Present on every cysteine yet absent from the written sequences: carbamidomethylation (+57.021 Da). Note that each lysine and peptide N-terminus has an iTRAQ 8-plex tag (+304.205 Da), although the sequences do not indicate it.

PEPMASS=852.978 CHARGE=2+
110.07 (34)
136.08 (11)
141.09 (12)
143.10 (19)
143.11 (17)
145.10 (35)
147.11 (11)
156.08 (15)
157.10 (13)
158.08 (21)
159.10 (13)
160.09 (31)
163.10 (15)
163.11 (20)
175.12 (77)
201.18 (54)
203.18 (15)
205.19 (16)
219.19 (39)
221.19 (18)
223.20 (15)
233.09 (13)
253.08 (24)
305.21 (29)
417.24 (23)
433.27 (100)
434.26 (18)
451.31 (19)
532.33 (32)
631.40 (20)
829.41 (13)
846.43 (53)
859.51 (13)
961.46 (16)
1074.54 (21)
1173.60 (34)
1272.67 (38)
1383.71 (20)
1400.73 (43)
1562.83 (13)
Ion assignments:
175.12,y1
417.24,y3
846.43,y7
961.46,y8
1074.54,y9
1173.60,y10
1272.67,y11
433.27,b1
532.33,b2
631.40,b3
859.51,b5
829.41,y7-NH3
305.21,cleaved tag
Possible peptides:
- QVVLDQTAEIER (firm, 99%)
PTMs: only the fixed ones; Monoisotopic mass: 1703.9361 Da; Matched intensity: 45%; From protein: Putative ribosome-binding protein 1-like isoform X11 (C7M84_012482, A0A423UA04); Location: 596-607; Order taken from the database: Q6-E9, I10-E11

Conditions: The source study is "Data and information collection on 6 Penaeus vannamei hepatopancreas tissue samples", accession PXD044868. In terms of species, the sample is from Penaeus vannamei. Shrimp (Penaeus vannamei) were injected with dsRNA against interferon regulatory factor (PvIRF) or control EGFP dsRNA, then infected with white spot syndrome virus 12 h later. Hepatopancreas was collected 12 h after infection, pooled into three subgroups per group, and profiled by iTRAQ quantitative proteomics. Hepatopancreas protein extraction, iTRAQ labelling of pooled subgroups (3 per group), LC-MS/MS on a Q Exactive HF. Recorded for this sample: material: hepatopancreas; treatment: white spot syndrome virus infection; time: 12 h post infection. Proteolysis was carried out with trypsin. The instrument in this experiment was Q Exactive HF.